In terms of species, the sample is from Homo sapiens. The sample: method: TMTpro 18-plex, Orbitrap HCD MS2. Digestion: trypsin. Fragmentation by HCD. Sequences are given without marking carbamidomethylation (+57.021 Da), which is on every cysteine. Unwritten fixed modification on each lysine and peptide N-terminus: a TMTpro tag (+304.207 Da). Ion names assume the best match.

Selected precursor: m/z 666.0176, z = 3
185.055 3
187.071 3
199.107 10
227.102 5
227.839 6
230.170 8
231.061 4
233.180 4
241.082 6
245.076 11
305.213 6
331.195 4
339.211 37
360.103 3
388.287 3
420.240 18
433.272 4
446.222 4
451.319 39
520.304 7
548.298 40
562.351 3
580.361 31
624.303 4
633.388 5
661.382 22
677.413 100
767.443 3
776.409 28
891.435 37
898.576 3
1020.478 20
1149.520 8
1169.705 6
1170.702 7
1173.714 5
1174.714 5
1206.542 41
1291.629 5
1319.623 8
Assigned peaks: 187.071 int(EG), 199.107 int(PE-CO), 227.102 int(PE), 231.061 int(DD), 245.076 int(DE), 305.213 intact tag, 339.211 y3^2, 360.103 int(DDE), 420.240 b1, 451.319 y1, 520.304 a2, 548.298 b2, 562.351 y2-H2O, 580.361 y2, 633.388 a3, 661.382 b3, 677.413 y3, 776.409 b4, 891.435 b5, 1020.478 b6, 1149.520 b7, 1206.542 b8, 1291.629 a9, 1319.623 b9
ID: DQLDDEEGLPEK (99%)
Mods: only the fixed ones
Bonds covered: 11 of 11
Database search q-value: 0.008
Protein match: Non-POU domain-containing octamer-binding protein (NONO, Q15233)
Location: 228-239
Species: Homo sapiens
Cleavage: one end was not made by the enzyme